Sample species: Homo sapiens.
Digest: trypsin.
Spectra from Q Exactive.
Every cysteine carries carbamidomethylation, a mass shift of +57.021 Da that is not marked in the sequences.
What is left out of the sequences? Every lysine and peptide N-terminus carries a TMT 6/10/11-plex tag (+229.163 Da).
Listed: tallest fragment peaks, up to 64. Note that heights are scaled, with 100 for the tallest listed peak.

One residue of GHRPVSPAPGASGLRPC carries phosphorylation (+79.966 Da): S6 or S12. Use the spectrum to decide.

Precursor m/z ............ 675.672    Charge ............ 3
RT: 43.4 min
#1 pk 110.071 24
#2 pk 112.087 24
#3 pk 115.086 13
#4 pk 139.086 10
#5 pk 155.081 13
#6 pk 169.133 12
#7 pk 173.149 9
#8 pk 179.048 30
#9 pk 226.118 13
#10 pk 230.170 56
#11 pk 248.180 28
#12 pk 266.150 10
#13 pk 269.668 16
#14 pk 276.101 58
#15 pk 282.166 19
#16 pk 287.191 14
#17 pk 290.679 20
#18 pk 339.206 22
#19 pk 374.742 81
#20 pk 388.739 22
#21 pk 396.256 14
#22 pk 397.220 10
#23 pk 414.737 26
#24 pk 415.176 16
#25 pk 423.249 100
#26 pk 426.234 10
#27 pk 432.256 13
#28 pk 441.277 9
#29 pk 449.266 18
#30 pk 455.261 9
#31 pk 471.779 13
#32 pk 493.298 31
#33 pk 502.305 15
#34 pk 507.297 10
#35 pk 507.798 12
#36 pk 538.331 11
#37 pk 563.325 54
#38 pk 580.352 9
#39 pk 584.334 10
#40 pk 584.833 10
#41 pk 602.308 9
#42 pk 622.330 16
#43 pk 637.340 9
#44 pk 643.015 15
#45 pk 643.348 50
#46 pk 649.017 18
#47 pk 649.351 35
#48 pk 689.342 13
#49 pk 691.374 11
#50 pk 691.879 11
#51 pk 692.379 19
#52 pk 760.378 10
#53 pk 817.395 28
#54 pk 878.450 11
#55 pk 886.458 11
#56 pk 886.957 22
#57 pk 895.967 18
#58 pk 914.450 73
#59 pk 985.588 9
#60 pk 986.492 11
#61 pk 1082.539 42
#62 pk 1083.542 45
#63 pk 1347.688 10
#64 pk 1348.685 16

Modification at S6 explains y8+ at 817.395, y9+ at 914.450 and y11+ at 1082.539; modification at S12 does not. GHRPVS(ph)PAPGASGLRPC, with S6 as the site.

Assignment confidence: 99%
Annotated peaks: 423.25 -> b6-H3PO4++; 914.45 -> y9+; 276.10 -> y2+; 230.17 -> intact tag; 563.33 -> b3-NH3+; 1083.54 -> y11+ isotope; 1082.54 -> y11+; 179.05 -> y1+; 817.40 -> y8+; 112.09 -> imm. R-NH3; 110.07 -> imm. H; 388.74 -> b5++; 339.21 -> b4++; 290.68 -> b3++; 282.17 -> b3-NH3++; 1348.69 -> y14-H3PO4+ isotope; 415.18 -> y3-NH3+; 643.02 -> prec-H3PO4+++; 287.19 -> b1+; 396.26 -> a2+; 226.12 -> int APG; 471.78 -> b7-H3PO4++; 689.34 -> y6+; 155.08 -> int PG; 507.80 -> b8-H3PO4++ isotope; 691.88 -> b13-H3PO4++; 507.30 -> b8-H3PO4++; 1347.69 -> y14-H3PO4+; 584.83 -> b10-H3PO4++ isotope; 760.38 -> y7+; 266.15 -> int PAP; 584.33 -> b10-H3PO4++; 580.35 -> b3+; 602.31 -> y5+